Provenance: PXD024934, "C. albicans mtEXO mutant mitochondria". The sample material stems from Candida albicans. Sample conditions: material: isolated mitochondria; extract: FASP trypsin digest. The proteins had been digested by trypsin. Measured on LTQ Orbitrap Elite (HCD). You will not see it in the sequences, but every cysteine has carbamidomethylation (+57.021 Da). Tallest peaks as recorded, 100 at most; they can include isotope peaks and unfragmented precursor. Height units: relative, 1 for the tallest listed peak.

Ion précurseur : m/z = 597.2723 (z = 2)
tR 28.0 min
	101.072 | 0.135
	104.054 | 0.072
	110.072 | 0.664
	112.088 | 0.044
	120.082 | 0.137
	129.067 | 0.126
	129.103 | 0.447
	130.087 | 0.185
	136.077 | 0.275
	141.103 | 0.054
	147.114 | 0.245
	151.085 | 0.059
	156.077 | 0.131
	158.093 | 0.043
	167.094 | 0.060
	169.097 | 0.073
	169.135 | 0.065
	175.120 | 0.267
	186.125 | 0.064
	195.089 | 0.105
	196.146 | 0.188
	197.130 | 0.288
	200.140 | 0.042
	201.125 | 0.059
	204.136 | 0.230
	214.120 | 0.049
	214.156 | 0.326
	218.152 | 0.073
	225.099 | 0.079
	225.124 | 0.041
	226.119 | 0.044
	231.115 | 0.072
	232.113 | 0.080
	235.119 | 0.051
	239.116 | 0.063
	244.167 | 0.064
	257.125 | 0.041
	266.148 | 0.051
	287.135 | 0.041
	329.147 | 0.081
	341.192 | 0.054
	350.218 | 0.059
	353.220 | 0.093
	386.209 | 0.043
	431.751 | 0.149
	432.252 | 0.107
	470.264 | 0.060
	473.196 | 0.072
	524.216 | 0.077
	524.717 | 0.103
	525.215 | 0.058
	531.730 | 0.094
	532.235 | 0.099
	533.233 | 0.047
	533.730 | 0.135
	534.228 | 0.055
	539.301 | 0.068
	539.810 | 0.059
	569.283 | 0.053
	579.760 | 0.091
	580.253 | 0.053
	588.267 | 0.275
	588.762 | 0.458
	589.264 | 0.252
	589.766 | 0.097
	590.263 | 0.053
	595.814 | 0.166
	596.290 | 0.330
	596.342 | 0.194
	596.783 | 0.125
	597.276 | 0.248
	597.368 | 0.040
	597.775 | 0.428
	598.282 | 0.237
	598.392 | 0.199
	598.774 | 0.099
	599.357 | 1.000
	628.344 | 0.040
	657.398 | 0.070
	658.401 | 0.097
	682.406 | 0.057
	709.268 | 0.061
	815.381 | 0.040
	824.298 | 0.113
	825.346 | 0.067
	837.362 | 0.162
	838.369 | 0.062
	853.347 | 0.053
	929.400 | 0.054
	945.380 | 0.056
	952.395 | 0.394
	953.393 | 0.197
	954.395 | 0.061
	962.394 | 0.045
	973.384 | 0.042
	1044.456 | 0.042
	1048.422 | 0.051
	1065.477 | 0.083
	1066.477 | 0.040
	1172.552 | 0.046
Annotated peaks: 101.07 (a1), 110.07 (imm H), 129.10 (y1-H2O), 130.09 (y1-NH3), 147.11 (y1), 186.13 (y2-H2O), 204.14 (y2), 214.16 (a2), 225.12 (b2-NH3), 341.19 (y3), 524.22 (b10^2), 524.72 (y10-NH3^2), 525.22 (y10-NH3^2 isotope), 588.27 (parent-H2O^2), 588.76 (parent-NH3^2), 589.26 (parent-NH3^2 isotope), 589.77 (parent-NH3^2 2nd isotope), 590.26 (parent-NH3^2 3rd isotope), 815.38 (y8), 853.35 (b8), 952.40 (y9), 953.39 (y9 isotope), 954.40 (y9 2nd isotope), 973.38 (b9-NH3), 1065.48 (y10), 1066.48 (y10 isotope)
Putative peptide: QIDGGSWSHGK, carrying a sodium ion in place of a proton (+21.982 Da) at an undetermined site
Match confidence: 0.90
Protein's organism: Candida albicans
Neutral mass: 1192.530 Da